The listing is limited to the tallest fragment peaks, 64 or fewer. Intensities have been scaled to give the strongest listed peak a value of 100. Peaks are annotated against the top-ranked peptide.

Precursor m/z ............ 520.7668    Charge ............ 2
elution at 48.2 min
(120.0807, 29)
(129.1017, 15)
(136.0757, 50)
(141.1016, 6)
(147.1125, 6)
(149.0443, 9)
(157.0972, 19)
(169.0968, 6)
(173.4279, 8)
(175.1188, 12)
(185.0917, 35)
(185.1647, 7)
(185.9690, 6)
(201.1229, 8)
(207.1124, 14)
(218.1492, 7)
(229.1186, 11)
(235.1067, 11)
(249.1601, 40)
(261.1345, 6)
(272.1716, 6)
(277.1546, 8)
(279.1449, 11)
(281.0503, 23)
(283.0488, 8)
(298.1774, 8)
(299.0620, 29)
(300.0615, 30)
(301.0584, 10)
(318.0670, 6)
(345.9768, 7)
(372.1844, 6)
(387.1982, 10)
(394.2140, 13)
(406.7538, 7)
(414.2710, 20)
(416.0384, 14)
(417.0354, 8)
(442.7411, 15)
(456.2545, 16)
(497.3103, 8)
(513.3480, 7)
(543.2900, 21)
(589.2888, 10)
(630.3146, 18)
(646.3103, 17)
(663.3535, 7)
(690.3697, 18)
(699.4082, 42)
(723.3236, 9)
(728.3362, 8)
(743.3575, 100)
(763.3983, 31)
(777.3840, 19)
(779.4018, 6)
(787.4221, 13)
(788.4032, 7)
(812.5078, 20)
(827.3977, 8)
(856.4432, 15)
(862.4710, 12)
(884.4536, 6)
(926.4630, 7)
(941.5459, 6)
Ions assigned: 743.36 = y(7)+, 185.09 = b(2)+, 157.10 = a(2)+, 646.31 = y(6)+, 129.10 = y(1)-H2O+, 856.44 = y(8)+, 589.29 = y(5)+, 298.18 = b(3)+, 372.18 = y(7)++, 147.11 = y(1)+
Top candidate: SPLPGPSEEK
Match confidence: confident, 99%
Molecular formula: C45H73N11O17
Precursor mass error: +0.4 ppm
Intensity explained: 24%
Precursor neutral mass: 1039.519 Da
Order not shown by the fragments: S1-P2, P6-E9

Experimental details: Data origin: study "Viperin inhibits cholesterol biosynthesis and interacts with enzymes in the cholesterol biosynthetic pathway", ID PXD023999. Derived from Homo sapiens. Conditions of this sample: strain: HEK293T; material: cells; genotype: 3x-FLAG empty vector; treatment: anti-FLAG pull-down; extract: anti-FLAG immunoprecipitation. Digestion: trypsin. Fragmentation: HCD; instrument: Orbitrap Fusion.